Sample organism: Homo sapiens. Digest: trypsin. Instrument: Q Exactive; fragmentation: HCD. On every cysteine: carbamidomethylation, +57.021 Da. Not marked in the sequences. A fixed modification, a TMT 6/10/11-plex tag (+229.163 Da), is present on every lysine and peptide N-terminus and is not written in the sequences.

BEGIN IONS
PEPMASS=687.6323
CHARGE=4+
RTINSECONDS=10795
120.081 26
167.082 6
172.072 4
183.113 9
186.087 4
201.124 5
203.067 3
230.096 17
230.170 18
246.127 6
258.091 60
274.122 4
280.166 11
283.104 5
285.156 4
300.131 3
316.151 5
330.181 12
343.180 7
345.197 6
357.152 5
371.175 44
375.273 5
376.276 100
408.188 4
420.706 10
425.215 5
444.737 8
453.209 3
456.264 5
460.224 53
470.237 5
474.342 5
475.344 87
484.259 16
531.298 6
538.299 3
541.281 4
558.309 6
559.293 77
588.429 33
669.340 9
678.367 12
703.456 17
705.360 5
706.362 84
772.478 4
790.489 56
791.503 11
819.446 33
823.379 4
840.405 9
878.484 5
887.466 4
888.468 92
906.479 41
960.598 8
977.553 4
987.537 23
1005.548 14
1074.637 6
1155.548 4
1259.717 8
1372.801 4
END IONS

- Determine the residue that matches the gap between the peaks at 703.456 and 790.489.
  Peak-to-peak difference 87.033; matches serine (S), residue mass 87.032.

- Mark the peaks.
  120.081: F immonium, 172.072: internal-NG, 183.113: internal-LS-H2O, 186.087: internal-GQ, 201.124: internal-LS, 203.067: internal-SD, 230.096: internal-PC-CO, 230.170: whole tag, 246.127: internal-CI-CO, 258.091: internal-PC, 274.122: internal-CI, 285.156: internal-NGI, 300.131: internal-GQN, 316.151: internal-ISD, 345.197: b1, 357.152: internal-GQNG, 371.175: internal-PCI, 376.276: y1, 460.224: b2, 475.344: y2, 484.259: internal-PCIL, 531.298: a3, 541.281: b3-H2O, 559.293: b3, 588.429: y3, 669.340: internal-PCILGQ, 678.367: a4, 703.456: y4, 706.362: b4, 772.478: y5-H2O, 790.489: y5, 819.446: b5, 878.484: a6, 888.468: b6-H2O, 906.479: b6, 960.598: y7, 977.553: a7, 987.537: b7-H2O, 1005.548: b7, 1074.637: y8, 1259.717: y10, 1372.801: y11

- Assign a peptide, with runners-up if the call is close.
  DDVFLSVPCILGQNGISDLVK (very strong)

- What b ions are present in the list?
  b1, b2, b3, b4, b5, b6 and b7.

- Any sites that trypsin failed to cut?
  Zero.

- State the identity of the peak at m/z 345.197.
  m/z 345.197 is identified as b1, representing the first residue (D), charge 1+.

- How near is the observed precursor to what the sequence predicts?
  Error +0.7 ppm vs. calculated m/z 687.6318.